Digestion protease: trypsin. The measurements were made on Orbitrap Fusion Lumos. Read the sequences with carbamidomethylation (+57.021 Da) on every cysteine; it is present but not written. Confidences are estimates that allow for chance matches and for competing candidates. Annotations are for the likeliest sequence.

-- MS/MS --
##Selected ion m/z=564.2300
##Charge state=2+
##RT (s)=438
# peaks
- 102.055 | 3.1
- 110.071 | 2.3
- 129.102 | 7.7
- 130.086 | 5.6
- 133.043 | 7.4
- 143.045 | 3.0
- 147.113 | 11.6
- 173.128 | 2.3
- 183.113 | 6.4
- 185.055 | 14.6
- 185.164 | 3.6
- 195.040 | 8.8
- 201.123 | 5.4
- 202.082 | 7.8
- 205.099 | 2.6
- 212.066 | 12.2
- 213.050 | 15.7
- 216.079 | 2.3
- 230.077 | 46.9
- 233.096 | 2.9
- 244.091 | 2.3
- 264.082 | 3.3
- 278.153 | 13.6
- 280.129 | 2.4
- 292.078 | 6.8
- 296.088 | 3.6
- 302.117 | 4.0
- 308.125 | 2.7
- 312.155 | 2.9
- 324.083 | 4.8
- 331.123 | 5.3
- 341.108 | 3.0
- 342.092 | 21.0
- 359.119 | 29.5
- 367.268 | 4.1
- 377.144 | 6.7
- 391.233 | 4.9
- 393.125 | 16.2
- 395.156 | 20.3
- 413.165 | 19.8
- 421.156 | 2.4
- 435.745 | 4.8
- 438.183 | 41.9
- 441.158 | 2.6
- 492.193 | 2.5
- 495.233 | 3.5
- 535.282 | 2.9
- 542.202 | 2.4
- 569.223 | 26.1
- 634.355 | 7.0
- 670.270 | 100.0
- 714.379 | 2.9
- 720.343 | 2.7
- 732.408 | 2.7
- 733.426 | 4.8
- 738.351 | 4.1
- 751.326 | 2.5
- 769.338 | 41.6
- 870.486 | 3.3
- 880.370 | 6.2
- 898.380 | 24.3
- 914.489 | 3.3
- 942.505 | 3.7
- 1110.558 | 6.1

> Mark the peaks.
immonium E	102.055
y1-H2O	129.102
y1-NH3	130.086
immonium C(cam)	133.043
y1	147.113
internal-VT-CO	173.128
internal-VT-H2O	183.113
internal-VT	201.123
a2	202.082
internal-TM-CO	205.099
b2-H2O	212.066
b2-NH3	213.050
b2	230.077
internal-TM	233.096
internal-NE	244.091
internal-MC-CO	264.082
y2	278.153
internal-MC	292.078
a3	331.123
b3-H2O	341.108
b3-NH3	342.092
b3	359.119
internal-TMC	393.125
y3-NH3	421.156
y3	438.183
b4-NH3	441.158
internal-VTMC	492.193
b5-NH3	542.202
y4	569.223
y5	670.270
y6-H2O	751.326
y6	769.338
y7-H2O	880.370
y7	898.380

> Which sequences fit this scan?
DNEVTMCMK (firm, 99%)

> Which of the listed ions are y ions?
y1, y2, y3, y4, y5, y6 and y7.

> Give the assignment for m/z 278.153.
m/z 278.153 represents y2, namely the last 2 residues (MK), charge 1+.

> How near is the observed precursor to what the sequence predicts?
The computed m/z is 564.2301; the error is therefore -0.2 ppm.

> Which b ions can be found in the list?
b2 and b3.